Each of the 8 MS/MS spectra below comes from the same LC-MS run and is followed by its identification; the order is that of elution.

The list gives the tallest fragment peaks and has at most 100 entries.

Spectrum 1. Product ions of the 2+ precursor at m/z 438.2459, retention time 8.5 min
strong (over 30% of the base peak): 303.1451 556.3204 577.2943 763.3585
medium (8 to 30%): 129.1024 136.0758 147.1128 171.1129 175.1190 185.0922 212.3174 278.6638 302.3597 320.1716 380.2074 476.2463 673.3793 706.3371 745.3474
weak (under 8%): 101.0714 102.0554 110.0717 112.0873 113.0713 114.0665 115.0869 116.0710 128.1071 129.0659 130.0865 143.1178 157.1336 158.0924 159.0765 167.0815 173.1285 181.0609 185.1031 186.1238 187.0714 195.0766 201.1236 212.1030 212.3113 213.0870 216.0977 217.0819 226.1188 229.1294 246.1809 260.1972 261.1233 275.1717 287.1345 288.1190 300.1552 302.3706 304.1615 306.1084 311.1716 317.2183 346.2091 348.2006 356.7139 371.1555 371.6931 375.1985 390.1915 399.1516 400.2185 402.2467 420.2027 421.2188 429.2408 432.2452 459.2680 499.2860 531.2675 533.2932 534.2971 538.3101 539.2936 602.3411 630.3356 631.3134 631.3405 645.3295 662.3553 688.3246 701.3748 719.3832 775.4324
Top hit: YRPGGVAR
Posterior probability: 99%
Molecular formula: C38H62N14O10; Theoretical neutral mass: 874.4773 Da; Intensity explained: 33%; Source protein: NADH-quinone oxidoreductase subunit D (nuoD, Q5ZRU1); Location: 154-161; Termini: one end was not made by the enzyme
Identified fragments:
imm R-NH3	112.0873
imm Y	136.0758
y1-NH3	158.0924
y1	175.1190
int(PGG)	212.1030
y2-NH3	229.1294
y6 2+	278.6638
b2-NH3	303.1451
int(PGGV)	311.1716
b2	320.1716
y7-NH3 2+	348.2006
y7 2+	356.7139
y4	402.2467
prec-H2O 2+	429.2408
y5	459.2680
b5	531.2675
y6-NH3	539.2936
y6	556.3204
a6	602.3411
b6	630.3356
a7	673.3793
b7	701.3748

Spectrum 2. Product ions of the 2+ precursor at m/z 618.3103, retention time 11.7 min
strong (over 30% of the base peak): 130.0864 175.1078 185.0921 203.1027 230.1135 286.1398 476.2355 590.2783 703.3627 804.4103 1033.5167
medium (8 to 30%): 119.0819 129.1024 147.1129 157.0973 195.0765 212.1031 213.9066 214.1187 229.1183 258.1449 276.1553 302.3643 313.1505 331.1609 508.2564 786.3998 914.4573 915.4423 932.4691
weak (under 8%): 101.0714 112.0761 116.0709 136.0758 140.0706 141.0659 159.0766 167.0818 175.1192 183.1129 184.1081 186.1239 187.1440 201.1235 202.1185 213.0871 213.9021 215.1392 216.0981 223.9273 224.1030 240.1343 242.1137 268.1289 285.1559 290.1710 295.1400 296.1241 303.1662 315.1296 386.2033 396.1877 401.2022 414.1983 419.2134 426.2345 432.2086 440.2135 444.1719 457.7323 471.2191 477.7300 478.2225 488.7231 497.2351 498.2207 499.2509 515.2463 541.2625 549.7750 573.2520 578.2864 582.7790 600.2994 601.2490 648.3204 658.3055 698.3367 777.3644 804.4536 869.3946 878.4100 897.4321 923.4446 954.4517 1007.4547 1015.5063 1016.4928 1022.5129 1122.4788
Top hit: TTTQTINGE(+14.02)EK
Posterior probability: 90%
Molecular formula: C50H86N14O22; Theoretical neutral mass: 1234.6041 Da; Intensity explained: 73%; Source protein: Protein translocase subunit SecD (secD, A0A128WSD9); Location: 375-385
Identified fragments:
imm Q	101.0714
y1-H2O	129.1024
y1-NH3	130.0864
y1	147.1129
a2	175.1078
b2-H2O	185.0921
int(TI-CO)	187.1440
int(TQ-CO)	202.1185
b2	203.1027
int(TQ-H2O)	212.1031
int(TI)	215.1392
int(TQ)	230.1135
y2-H2O	258.1449
y2	276.1553
int(ING)	285.1559
b3-H2O	286.1398
int(TTQ-H2O)	313.1505
int(NGE(+14.02))	315.1296
int(TTQ)	331.1609
int(TING)	386.2033
y3-H2O	401.2022
b4-H2O	414.1983
y3	419.2134
b4	432.2086
int(NGE(+14.02)E)	444.1719
y8-H2O 2+	457.7323
y4	476.2355
y9-H2O 2+	508.2564
b5-H2O	515.2463
y5-NH3	573.2520
y5	590.2783
y6	703.3627
y7-H2O	786.3998
y7	804.4103
y8-H2O	914.4573
y8-NH3	915.4423
y8	932.4691
y9-H2O	1015.5063
y9-NH3	1016.4928
y9	1033.5167

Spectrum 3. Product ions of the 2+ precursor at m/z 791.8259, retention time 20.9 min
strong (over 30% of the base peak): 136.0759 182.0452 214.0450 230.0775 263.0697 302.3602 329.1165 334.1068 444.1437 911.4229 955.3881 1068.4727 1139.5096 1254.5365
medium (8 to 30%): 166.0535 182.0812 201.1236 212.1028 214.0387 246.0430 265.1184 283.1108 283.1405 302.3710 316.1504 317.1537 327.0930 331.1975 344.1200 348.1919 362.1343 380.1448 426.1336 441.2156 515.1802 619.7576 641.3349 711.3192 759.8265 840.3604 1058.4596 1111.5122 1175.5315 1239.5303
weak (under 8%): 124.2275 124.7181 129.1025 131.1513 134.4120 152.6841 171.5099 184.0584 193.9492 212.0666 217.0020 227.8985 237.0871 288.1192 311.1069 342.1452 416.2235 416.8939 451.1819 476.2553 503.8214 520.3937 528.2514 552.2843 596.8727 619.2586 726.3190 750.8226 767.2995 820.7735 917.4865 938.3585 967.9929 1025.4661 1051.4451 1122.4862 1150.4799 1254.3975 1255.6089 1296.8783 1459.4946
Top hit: DNNPNREDLADM(+15.99)Y
Posterior probability: 99%
Molecular formula: C63H95N19O27S; Theoretical neutral mass: 1581.6366 Da; Intensity explained: 60%; Termini: one end was not made by the enzyme
Identified fragments:
imm Y	136.0759
y1	182.0812
b2-H2O	212.0666
int(NP)	212.1028
b2	230.0775
int(DM(+15.99))	263.0697
y2-CH4SO	265.1184
y2-H2O	311.1069
b3-NH3	327.0930
y2	329.1165
int(ADM(+15.99))	334.1068
b3	344.1200
y3-CH4SO	380.1448
y3-H2O	426.1336
y3	444.1437
y4-CH4SO	451.1819
y4	515.1802
b11-NH3 2+	619.2586
b11-NH3 2+ M+1	619.7576
b6	711.3192
prec-CH4SO 2+	759.8265
b7	840.3604
b8-NH3	938.3585
b8	955.3881
b9-NH3	1051.4451
b9	1068.4727
a10	1111.5122
b10-NH3	1122.4862
b10	1139.5096
y10-CH4SO	1175.5315
y10	1239.5303
b11	1254.5365

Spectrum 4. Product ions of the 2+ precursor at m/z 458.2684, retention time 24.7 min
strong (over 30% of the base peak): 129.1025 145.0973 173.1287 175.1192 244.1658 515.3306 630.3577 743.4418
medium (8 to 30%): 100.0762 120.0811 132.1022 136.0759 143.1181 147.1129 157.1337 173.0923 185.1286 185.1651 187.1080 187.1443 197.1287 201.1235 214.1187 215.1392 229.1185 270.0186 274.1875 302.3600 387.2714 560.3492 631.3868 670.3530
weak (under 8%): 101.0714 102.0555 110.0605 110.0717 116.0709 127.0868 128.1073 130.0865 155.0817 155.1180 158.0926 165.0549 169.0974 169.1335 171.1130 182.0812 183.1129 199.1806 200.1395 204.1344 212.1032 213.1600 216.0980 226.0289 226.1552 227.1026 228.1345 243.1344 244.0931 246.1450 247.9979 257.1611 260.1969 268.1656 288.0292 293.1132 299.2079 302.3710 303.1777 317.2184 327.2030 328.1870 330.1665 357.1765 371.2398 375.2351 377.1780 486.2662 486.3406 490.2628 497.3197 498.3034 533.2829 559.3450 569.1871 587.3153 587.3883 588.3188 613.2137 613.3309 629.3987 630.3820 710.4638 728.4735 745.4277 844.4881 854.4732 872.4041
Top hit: ATIN(+0.98)QLVR
Posterior probability: 99%
Molecular formula: C39H70N12O13; Theoretical neutral mass: 914.5185 Da; Intensity explained: 38%; Source protein: Small ribosomal subunit protein uS12 (rpsL, Q5ZYP8); Location: 2-9
Identified fragments:
imm Q	101.0714
a2	145.0973
b2-H2O	155.0817
y1-NH3	158.0926
b2	173.0923
y1	175.1192
y2-NH3	257.1611
b3-H2O	268.1656
y2	274.1875
int(TIN(+0.98))	330.1665
int(IN(+0.98)Q)	357.1765
y3	387.2714
y4-H2O	497.3197
y4-NH3	498.3034
y4	515.3306
y5-NH3	613.3309
y5	630.3577
y6	743.4418
y7	844.4881

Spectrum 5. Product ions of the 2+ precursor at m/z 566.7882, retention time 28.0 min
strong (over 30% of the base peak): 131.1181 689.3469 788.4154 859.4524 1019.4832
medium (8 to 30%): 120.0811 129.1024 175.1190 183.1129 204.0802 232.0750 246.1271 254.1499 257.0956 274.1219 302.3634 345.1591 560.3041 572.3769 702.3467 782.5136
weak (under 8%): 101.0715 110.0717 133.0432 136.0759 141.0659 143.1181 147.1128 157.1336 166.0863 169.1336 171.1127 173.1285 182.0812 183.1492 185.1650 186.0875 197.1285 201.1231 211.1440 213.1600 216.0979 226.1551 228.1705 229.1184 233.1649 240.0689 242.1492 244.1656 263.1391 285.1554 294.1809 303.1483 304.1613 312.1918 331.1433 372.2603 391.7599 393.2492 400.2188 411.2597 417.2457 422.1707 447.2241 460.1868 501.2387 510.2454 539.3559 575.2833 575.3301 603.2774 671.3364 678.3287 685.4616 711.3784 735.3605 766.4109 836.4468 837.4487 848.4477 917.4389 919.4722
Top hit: IC(+57.02)AVEE(+14.02)LER
Posterior probability: 90%
Molecular formula: C47H81N13O17S; Theoretical neutral mass: 1131.5594 Da; Intensity explained: 55%
Identified fragments:
imm C(cam)	133.0432
int(AV-CO)	143.1181
int(AV)	171.1127
y1	175.1190
int(VE-CO)	201.1231
int(C(+57.02)A-CO)	204.0802
int(VE)	229.1184
int(C(+57.02)A)	232.0750
a2	246.1271
b2	274.1219
y2	304.1613
int(C(+57.02)AV)	331.1433
b3	345.1591
y3-NH3	400.2188
y3	417.2457
int(C(+57.02)AVE)	460.1868
y8-H2O 2+	501.2387
y8 2+	510.2454
y4	560.3041
y5-H2O	671.3364
y5	689.3469
y6	788.4154
y7	859.4524
y8	1019.4832

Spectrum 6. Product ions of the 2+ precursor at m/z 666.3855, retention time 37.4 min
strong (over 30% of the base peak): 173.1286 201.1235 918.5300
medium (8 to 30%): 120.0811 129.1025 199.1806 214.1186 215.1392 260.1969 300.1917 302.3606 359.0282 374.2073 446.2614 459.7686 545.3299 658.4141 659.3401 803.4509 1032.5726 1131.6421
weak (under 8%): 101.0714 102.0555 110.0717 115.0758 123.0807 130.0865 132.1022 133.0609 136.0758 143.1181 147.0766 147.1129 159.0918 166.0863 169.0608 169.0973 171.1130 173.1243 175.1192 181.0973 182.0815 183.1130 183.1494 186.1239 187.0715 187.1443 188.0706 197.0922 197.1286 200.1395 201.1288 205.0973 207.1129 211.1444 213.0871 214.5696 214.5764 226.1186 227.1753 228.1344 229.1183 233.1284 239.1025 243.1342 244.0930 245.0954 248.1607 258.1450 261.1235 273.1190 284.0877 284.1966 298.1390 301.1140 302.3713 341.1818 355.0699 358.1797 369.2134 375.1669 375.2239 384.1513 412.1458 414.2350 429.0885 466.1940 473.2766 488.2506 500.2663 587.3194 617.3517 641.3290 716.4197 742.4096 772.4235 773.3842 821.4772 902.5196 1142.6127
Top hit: TVVNPYLVADLK
Posterior probability: 99%
Molecular formula: C62H102N14O18; Theoretical neutral mass: 1330.7497 Da; Intensity explained: 62%; Termini: one end was not made by the enzyme
Identified fragments:
y1-H2O	129.1025
y1-NH3	130.0865
imm Y	136.0758
int(VA-CO)	143.1181
y1	147.1129
int(VA)	171.1130
a2	173.1286
b2-H2O	183.1130
int(VN-CO)	186.1239
int(AD)	187.0715
b2	201.1235
int(VN)	214.1186
int(DL)	229.1183
int(PY-CO)	233.1284
y2	260.1969
int(PY)	261.1235
int(LVA)	284.1966
b3	300.1917
int(PYL)	374.2073
int(NPY)	375.1669
y3	375.2239
b4	414.2350
y4	446.2614
y8 2+	459.7686
int(PYLV)	473.2766
int(NPYL)	488.2506
y5	545.3299
y6	658.4141
int(PYLVAD)	659.3401
y7	821.4772
y8	918.5300
y9	1032.5726
y10	1131.6421

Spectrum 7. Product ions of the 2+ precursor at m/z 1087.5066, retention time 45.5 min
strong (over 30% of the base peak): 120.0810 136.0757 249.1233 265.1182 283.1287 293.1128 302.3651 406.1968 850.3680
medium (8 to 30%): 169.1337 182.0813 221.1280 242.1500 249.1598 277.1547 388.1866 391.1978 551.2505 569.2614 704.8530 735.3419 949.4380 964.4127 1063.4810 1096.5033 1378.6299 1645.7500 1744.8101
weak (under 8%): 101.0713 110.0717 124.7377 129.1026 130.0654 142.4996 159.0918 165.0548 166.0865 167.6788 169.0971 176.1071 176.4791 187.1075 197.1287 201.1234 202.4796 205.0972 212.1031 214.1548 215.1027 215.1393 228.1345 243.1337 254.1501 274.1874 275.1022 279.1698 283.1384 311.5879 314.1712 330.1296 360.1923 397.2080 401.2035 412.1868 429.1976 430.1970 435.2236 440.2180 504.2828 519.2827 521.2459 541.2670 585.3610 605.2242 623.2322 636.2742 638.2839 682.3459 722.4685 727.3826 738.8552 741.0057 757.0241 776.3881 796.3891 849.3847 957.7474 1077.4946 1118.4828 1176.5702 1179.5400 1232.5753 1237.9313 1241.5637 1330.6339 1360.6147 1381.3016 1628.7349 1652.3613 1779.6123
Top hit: EYLYLNPGQHTDVDVFTY
Posterior probability: 99%
Molecular formula: C101H140N22O32; Theoretical neutral mass: 2173.0004 Da; Intensity explained: 59%; Termini: one end was not made by the enzyme
Identified fragments:
imm Q	101.0713
imm H	110.0717
imm F	120.0810
imm Y	136.0757
y1	182.0813
int(DV-CO)	187.1075
int(NP)	212.1031
int(DV)	215.1027
int(FT-CO)	221.1280
int(LN)	228.1345
int(FT)	249.1233
int(YL-CO)	249.1598
a2	265.1182
b2-H2O	275.1022
int(YL)	277.1547
y2	283.1287
int(PGQ)	283.1384
b2	293.1128
int(VDV)	314.1712
int(DVD)	330.1296
b3-H2O	388.1866
int(YLN)	391.1978
b3	406.1968
y3-H2O	412.1868
int(DVDV)	429.1976
y3	430.1970
int(YLY)	440.2180
int(LYLN)	504.2828
int(PGQHT)	521.2459
a4	541.2670
b4-H2O	551.2505
b4	569.2614
int(PGQHTD)	636.2742
b5	682.3459
b6	796.3891
y9	1096.5033
y12-H2O	1360.6147
y12	1378.6299
b14-NH3	1628.7349
b14	1645.7500
b15	1744.8101

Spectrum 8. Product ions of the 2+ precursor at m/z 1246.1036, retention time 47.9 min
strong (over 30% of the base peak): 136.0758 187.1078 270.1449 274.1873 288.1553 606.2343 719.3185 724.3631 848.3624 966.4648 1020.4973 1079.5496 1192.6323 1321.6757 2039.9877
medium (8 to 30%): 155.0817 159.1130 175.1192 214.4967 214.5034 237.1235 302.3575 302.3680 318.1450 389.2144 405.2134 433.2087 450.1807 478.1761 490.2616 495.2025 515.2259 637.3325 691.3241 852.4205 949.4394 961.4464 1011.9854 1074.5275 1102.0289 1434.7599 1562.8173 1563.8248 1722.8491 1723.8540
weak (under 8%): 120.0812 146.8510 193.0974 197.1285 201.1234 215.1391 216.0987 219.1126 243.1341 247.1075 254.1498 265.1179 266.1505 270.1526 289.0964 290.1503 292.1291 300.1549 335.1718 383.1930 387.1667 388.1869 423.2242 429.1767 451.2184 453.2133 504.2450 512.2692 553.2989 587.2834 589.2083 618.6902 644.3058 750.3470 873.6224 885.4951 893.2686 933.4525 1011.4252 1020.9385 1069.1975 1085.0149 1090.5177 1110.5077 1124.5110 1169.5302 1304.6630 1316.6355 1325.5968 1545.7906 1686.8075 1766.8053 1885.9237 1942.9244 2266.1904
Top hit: SVTYPGYC(+57.02)QIEIINQSFTDVR as its M+1 isotope
Posterior probability: 99%
Molecular formula: C110H168N28O36S; Theoretical neutral mass: 2489.1897 Da; Intensity explained: 79%; Source protein: VirK protein (C3928_04335, A0A0C9PG21); Location: 40-60
Identified fragments:
imm F	120.0812
imm Y	136.0758
int(PG)	155.0817
a2	159.1130
y1	175.1192
b2	187.1078
int(VT)	201.1234
int(IE-CO)	215.1391
int(QS)	216.0987
int(TY-CO)	237.1235
int(IE)	243.1341
int(TY-H2O)	247.1075
int(TY)	265.1179
b3-H2O	270.1449
y2	274.1873
b3	288.1553
int(C(+57.02)Q)	289.0964
int(YPG)	318.1450
y3	389.2144
a4	423.2242
b4-H2O	433.2087
b4	451.2184
int(PGYC(+57.02))	478.1761
y4	490.2616
b6-H2O	587.2834
int(PGYC(+57.02)Q)	606.2343
y5	637.3325
int(PGYC(+57.02)QI)	719.3185
y6	724.3631
b7-H2O	750.3470
y7	852.4205
y8-NH3	949.4394
y8	966.4648
y17-NH3 2+	1011.9854
y17 2+	1020.4973
y9	1079.5496
y18 2+	1102.0289
b10	1169.5302
y10	1192.6323
y11	1321.6757
y12	1434.7599
y13-NH3	1545.7906
y13	1562.8173
y13 M+1	1563.8248
y14	1722.8491
y14 M+1	1723.8540
y15	1885.9237
y16	1942.9244
y17	2039.9877

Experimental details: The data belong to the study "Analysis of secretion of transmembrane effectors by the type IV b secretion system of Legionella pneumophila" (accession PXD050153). Sample organism: Legionella pneumophila. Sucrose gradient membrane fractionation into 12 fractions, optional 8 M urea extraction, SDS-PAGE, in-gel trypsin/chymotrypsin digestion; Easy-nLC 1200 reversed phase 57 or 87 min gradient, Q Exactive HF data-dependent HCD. Proteins were subjected to digestion with trypsin. Fragmentation was done with HCD.